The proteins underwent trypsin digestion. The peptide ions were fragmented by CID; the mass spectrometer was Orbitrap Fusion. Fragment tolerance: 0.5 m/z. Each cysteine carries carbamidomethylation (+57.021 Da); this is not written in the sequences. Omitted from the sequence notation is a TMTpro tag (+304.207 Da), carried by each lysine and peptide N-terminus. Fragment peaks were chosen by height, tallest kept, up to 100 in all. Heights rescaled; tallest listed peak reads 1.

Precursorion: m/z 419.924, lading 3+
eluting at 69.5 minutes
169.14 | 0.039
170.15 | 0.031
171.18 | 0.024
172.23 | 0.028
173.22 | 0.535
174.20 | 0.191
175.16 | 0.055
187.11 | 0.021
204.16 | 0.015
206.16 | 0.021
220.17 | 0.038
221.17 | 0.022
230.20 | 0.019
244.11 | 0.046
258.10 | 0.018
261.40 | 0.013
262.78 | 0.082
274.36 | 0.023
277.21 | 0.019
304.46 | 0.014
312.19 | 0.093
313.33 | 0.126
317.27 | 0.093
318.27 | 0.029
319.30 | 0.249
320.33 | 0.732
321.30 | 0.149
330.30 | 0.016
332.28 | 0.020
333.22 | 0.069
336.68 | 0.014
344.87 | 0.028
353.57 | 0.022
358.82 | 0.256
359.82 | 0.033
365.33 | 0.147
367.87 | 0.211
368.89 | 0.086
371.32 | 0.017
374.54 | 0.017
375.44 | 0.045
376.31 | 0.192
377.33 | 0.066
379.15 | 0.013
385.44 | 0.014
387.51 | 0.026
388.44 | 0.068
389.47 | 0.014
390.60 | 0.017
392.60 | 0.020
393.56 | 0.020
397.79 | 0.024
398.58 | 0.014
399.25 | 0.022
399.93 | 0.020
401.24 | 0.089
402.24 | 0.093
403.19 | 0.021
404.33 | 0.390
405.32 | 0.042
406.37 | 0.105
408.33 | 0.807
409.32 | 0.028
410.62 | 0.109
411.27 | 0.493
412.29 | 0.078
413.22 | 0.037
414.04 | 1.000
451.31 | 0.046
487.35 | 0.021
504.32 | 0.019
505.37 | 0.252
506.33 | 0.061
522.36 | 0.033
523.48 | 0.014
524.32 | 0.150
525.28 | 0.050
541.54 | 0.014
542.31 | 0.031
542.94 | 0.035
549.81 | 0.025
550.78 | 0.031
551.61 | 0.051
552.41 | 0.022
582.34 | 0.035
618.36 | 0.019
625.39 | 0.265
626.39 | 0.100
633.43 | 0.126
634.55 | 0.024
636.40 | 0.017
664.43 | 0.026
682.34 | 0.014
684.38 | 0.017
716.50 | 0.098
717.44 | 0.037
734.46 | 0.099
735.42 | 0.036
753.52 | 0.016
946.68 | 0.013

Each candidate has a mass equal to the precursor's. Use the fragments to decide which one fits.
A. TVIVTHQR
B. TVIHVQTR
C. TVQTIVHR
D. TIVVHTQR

TVQTIVHR, choice C. Matches (b and y ions) = 11 for A, 9 for B, 16 for C and 8 for D.

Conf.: very strong, 99%
Assigned peaks:
  262.78 y4(2+)
  312.19 y2
  313.33 y5(2+)
  317.27 b3(2+)
  358.82 b4-18(2+)
  367.87 b4(2+)
  406.37 b1
  411.27 y3
  412.29 y3 iso1
  414.04 parent-18(3+)
  487.35 b2-18
  505.37 b2
  506.33 b2 iso1
  524.32 y4
  525.28 y4 iso1
  542.31 b7(2+)
  625.39 y5
  626.39 y5 iso1
  633.43 b3
  634.55 b3 iso1
  716.50 b4-18
  734.46 b4